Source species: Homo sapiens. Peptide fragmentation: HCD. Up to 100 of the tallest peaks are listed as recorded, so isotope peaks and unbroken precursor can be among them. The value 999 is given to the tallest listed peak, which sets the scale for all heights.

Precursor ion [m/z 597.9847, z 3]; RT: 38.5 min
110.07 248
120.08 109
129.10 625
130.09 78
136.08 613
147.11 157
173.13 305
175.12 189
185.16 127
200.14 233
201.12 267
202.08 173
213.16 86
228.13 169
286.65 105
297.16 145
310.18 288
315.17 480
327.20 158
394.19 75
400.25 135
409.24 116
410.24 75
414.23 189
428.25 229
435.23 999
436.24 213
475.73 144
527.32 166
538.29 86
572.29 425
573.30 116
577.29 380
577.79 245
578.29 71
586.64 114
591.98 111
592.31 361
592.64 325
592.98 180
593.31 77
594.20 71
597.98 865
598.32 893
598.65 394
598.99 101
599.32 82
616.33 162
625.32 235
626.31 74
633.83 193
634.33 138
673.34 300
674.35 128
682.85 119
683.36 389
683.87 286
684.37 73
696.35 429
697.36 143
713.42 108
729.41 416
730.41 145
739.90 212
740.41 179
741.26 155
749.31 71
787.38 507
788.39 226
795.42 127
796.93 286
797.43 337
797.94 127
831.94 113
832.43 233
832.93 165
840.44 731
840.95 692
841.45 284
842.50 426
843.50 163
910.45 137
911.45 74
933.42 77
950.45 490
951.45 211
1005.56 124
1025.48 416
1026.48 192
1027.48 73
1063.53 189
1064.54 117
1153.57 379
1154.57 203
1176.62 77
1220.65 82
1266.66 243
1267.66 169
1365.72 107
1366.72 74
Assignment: KGELSTLLYNTHPYR
Posterior probability: 0.99
PTMs: none | Elemental formula: C81H126N22O24 | Theoretical neutral mass: 1790.9315 Da | Bond coverage: 11 of 14 | From protein: GPI-anchor transamidase component PIGT (PIGT, Q969N2) | Location: 365-379 | Protein's organism: Homo sapiens | Precursor neutral mass: 1790.932 Da | Order taken from the database: G2-E3, S5-T6, P13-Y14
Assigned peaks:
mz,ion
175.12,y1
435.23,y3
572.29,y4
286.65,y4^2
673.34,y5
787.38,y6
394.19,y6^2
950.45,y7
475.73,y7^2
1063.53,y8
1176.62,y9
682.85,y11^2
832.43,y14^2
315.17,b3
428.25,b4
616.33,b6
729.41,b7
842.50,b8
1005.56,b9
1220.65,b11
933.42,y7-17
297.16,b3-18
410.24,b4-18
400.25,a4
591.98,prec-18^3
592.31,prec-17^3
597.98,prec^3
173.13,int LS-28
201.12,int LS
110.07,imm(H)
136.08,imm(Y)
436.24,y3 13C
573.30,y4 13C
592.64,prec-17^3 13C
592.98,prec-17^3 13C2
593.31,prec-17^3 13C3
598.32,prec^3 13C
598.65,prec^3 13C2
598.99,prec^3 13C3
674.35,y5 13C
730.41,b7 13C
788.39,y6 13C
832.93,y14^2 13C
843.50,b8 13C
951.45,y7 13C
1064.54,y8 13C